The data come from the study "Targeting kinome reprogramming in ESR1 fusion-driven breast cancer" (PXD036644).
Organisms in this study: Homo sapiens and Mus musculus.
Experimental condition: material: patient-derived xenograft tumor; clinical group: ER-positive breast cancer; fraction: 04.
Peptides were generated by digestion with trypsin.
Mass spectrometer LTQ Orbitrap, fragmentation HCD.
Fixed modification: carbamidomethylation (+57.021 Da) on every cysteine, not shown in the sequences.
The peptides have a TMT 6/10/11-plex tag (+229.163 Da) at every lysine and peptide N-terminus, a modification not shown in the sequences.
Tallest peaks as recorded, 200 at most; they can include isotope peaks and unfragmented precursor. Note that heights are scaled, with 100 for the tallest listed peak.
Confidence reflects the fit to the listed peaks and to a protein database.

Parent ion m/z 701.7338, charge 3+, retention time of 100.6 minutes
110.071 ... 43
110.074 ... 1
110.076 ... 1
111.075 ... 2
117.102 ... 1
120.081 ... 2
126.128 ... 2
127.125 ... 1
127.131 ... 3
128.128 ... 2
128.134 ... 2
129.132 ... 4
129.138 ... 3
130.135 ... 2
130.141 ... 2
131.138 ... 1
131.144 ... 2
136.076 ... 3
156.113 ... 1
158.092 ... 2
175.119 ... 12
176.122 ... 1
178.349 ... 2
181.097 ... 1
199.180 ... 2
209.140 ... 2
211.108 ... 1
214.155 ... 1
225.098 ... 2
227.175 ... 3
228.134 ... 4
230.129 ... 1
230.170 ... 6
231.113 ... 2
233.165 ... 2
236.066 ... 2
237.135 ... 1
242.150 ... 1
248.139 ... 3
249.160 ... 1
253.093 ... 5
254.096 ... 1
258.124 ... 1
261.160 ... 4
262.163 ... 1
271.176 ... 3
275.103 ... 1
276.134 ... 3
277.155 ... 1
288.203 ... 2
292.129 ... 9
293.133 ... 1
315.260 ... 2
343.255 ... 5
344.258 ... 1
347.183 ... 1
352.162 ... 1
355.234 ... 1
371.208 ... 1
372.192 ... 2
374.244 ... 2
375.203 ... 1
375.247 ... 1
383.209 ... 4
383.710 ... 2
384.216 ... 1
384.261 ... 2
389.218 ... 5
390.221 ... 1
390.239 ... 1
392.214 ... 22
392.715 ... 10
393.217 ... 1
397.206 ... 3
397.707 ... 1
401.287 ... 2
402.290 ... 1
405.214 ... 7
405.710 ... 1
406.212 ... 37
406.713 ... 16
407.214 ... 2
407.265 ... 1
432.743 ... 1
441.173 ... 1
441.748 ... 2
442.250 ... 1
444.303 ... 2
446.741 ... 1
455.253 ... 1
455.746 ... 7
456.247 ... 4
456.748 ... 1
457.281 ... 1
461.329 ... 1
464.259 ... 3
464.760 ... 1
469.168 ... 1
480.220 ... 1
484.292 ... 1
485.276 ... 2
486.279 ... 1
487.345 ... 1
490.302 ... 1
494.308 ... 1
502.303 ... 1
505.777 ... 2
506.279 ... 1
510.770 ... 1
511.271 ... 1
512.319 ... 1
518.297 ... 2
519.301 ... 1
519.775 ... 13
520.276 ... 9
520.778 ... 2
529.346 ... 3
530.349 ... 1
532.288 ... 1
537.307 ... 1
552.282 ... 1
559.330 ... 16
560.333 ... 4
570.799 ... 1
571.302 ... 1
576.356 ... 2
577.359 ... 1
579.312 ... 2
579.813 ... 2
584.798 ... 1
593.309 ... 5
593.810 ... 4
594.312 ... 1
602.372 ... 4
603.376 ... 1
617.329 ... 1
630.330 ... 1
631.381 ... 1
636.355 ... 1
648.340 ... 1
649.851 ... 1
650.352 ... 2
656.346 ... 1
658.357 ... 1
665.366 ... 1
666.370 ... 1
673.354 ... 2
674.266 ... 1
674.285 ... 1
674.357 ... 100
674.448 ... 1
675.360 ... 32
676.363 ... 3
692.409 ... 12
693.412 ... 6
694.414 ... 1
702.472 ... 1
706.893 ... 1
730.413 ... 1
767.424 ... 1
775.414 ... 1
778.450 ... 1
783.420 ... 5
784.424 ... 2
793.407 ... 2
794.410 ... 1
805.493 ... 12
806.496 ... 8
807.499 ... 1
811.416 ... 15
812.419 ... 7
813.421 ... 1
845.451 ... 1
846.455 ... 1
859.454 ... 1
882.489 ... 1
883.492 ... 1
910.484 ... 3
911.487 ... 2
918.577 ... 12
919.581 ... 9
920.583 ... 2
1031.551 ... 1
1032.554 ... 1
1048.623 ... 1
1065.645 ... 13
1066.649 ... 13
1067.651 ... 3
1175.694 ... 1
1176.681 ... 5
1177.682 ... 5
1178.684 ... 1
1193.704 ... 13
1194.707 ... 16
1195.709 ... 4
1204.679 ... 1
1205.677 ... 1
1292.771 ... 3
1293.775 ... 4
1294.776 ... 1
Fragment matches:
m/z 175.119: y1
m/z 288.203: y2
m/z 401.287: y3
m/z 529.346: y4
m/z 692.409: y5
m/z 805.493: y6
m/z 918.577: y7
m/z 1065.645: y8
m/z 1193.704: y9
m/z 1292.771: y10
m/z 343.255: b1
m/z 444.303: b2
m/z 559.330: b3
m/z 674.357: b4
m/z 811.416: b5
m/z 406.212: b5^2+
m/z 910.484: b6
m/z 455.746: b6^2+
m/z 519.775: b7^2+
m/z 593.309: b8^2+
m/z 649.851: b9^2+
m/z 158.092: y1-NH3
m/z 271.176: y2-NH3
m/z 384.261: y3-NH3
m/z 512.319: y4-NH3
m/z 1048.623: y8-NH3
m/z 1176.681: y9-NH3
m/z 656.346: b4-H2O
m/z 793.407: b5-H2O
m/z 397.206: b5-H2O^2+
m/z 446.741: b6-H2O^2+
m/z 510.770: b7-H2O^2+
m/z 584.798: b8-NH3^2+
m/z 315.260: a1
m/z 783.420: a5
m/z 882.489: a6
m/z 199.180: int LI-CO
m/z 209.140: int HV-CO
m/z 214.155: int QI-CO
m/z 225.098: int DH-CO
m/z 227.175: int LI
m/z 228.134: int VQ
m/z 233.165: int FL-CO
m/z 237.135: int HV
m/z 242.150: int QI
m/z 248.139: int QF-CO
m/z 249.160: int IY-CO
m/z 253.093: int DH
m/z 261.160: int FL
m/z 276.134: int QF
m/z 277.155: int IY
m/z 292.129: int YQ
m/z 352.162: int DHV
m/z 355.234: int QIL
m/z 374.244: int FLI
m/z 375.203: int VQF
m/z 389.218: int QFL
m/z 390.239: int LIY
m/z 405.214: int IYQ
m/z 469.168: int TDDH
m/z 480.220: int DHVQ
m/z 502.303: int QFLI
m/z 518.297: int LIYQ
m/z 537.307: int FLIY
m/z 110.071: immonium H
m/z 120.081: immonium F
m/z 136.076: immonium Y
m/z 230.170: whole tag
m/z 126.128: reporter ion
m/z 127.125: reporter ion
m/z 127.131: reporter ion
m/z 128.128: reporter ion
m/z 128.134: reporter ion
m/z 129.132: reporter ion
m/z 129.138: reporter ion
m/z 130.135: reporter ion
m/z 130.141: reporter ion
m/z 131.138: reporter ion
m/z 131.144: reporter ion
m/z 111.075: immonium H iso1
m/z 176.122: y1 iso1
m/z 254.096: int DH iso1
m/z 262.163: int FL iso1
m/z 293.133: int YQ iso1
m/z 344.258: b1 iso1
m/z 375.247: int FLI iso1
m/z 390.221: int QFL iso1
m/z 397.707: b5-H2O^2+ iso1
m/z 402.290: y3 iso1
m/z 406.713: b5^2+ iso1
m/z 407.214: b5^2+ iso2
m/z 456.247: b6^2+ iso1
m/z 456.748: b6^2+ iso2
m/z 511.271: b7-H2O^2+ iso1
m/z 519.301: int LIYQ iso1
m/z 520.276: b7^2+ iso1
m/z 520.778: b7^2+ iso2
m/z 530.349: y4 iso1
m/z 560.333: b3 iso1
m/z 593.810: b8^2+ iso1
m/z 594.312: b8^2+ iso2
m/z 650.352: b9^2+ iso1
m/z 675.360: b4 iso1
m/z 676.363: b4 iso2
m/z 693.412: y5 iso1
m/z 694.414: y5 iso2
m/z 784.424: a5 iso1
m/z 794.410: b5-H2O iso1
m/z 806.496: y6 iso1
m/z 807.499: y6 iso2
m/z 812.419: b5 iso1
m/z 813.421: b5 iso2
m/z 883.492: a6 iso1
m/z 911.487: b6 iso1
m/z 919.581: y7 iso1
m/z 920.583: y7 iso2
m/z 1066.649: y8 iso1
m/z 1067.651: y8 iso2
m/z 1177.682: y9-NH3 iso1
m/z 1178.684: y9-NH3 iso2
m/z 1194.707: y9 iso1
m/z 1195.709: y9 iso2
m/z 1293.775: y10 iso1
m/z 1294.776: y10 iso2
Assignment: LTDDHVQFLIYQILR (90%)
Modifications: only the fixed ones | Monoisotopic mass: 2102.1727 Da | Precursor mass error: +3.3 ppm | Intensity explained: 85% | Bonds covered: 14 of 14 | Order not fixed by the main ion series: none